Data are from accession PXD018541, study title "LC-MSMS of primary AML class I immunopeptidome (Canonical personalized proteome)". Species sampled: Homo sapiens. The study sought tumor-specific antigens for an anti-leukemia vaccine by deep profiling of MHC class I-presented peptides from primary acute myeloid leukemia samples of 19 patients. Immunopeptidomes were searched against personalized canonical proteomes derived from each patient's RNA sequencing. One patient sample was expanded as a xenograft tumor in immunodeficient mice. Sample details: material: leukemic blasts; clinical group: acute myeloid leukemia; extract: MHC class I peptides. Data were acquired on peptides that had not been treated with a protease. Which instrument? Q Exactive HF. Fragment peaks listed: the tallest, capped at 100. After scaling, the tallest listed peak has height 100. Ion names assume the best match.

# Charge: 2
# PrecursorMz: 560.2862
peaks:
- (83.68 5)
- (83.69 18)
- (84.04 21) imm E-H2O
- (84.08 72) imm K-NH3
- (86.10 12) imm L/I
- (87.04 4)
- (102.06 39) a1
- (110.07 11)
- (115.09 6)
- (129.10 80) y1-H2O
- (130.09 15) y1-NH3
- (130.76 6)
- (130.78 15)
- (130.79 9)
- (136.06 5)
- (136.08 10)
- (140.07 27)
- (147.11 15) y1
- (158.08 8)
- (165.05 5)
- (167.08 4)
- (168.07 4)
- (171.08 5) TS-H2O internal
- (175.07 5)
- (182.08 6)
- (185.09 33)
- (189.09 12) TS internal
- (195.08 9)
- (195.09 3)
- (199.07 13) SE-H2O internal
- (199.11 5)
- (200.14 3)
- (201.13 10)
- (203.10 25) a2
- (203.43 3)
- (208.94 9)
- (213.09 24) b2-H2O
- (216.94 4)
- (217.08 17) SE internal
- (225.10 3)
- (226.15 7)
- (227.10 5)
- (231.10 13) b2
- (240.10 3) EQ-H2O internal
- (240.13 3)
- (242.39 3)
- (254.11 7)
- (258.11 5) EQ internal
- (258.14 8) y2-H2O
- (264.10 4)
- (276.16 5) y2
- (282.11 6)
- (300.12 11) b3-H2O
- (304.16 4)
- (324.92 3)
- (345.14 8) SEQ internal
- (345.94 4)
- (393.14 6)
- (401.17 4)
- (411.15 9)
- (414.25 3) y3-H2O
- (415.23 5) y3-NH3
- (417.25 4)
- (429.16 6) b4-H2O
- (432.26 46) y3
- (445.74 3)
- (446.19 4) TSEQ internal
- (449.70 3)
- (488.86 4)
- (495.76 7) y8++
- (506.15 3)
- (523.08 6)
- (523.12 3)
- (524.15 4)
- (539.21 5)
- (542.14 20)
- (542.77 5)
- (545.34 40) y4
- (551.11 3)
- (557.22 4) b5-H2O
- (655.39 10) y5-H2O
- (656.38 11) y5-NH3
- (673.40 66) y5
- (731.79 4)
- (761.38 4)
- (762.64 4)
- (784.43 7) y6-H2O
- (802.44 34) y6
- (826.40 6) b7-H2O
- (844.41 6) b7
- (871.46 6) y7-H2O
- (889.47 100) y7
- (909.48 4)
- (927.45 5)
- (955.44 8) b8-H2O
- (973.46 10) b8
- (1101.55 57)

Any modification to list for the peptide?
No.

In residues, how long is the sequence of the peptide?
Length: 9 residues.

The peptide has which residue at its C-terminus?
Lysine (K)

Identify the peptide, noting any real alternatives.
ETSEQIREK, confident, 99%

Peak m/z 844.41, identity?
Ion b7 is the peak at m/z 844.41: the first 7 residues (ETSEQIR), charge 1+.

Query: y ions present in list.
y1, y2, y3, y4, y5, y6, y7 and y8.

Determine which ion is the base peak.
Ion: y7. m/z: 889.47. Corresponds to the last 7 residues (SEQIREK), charge 1+.

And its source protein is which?
BBSome complex member BBS4 (BBS4, Q96RK4), residues 511 to 519.